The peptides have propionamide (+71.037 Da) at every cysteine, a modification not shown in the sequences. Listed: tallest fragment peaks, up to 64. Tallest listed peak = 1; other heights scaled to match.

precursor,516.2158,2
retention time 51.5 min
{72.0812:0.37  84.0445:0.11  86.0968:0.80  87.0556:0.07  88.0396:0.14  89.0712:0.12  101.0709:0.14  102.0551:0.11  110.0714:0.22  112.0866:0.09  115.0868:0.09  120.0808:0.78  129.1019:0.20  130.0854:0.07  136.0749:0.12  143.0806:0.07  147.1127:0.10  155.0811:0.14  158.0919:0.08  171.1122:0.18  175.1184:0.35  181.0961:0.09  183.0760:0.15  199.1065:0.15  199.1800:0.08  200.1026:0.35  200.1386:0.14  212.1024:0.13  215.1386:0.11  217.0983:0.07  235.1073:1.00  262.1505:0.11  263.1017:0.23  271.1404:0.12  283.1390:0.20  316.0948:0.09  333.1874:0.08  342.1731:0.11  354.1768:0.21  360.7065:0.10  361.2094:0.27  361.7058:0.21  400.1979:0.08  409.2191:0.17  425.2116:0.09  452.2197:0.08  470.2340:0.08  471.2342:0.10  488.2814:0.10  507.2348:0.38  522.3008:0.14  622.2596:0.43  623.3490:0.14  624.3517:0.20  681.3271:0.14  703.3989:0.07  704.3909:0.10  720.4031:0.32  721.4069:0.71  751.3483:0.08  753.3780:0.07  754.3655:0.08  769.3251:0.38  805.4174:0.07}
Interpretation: DFFDCASR
Estimated probability: 0.99
Close rivals: none found
Formula: C44H62N12O15S
Theoretical neutral mass: 1030.4178 Da
Cleavages seen: 6 of 7
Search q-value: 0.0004
Taxon: Bos taurus
Measured neutral mass: 1030.417 Da
Explained peaks: 88.0396 a1, 112.0866 Imm-R-NH3, 120.0808 Imm-F, 158.0919 y1-NH3, 175.1184 y1, 235.1073 a2, 262.1505 y2, 263.1017 b2, 333.1874 y3, 507.2348 y4, 622.2596 y5, 769.3251 y6
Likely co-fragmented peptide: AQQAAPGGAAPTIFSR, charge 3, m/z 514.94; its peaks: 200.1026 b2, 409.2191 y3, 470.2340 b5, 522.3008 y4, 623.3490 y5, 681.3271 b8, 720.4031 y6

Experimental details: Origin (species): Bos taurus. Experimental condition: strain: German Holstein; material: kidney cortex and medulla; medium: total mixed ration, 15% crude protein. The protease used was trypsin. The peptides were measured on Q Exactive HF.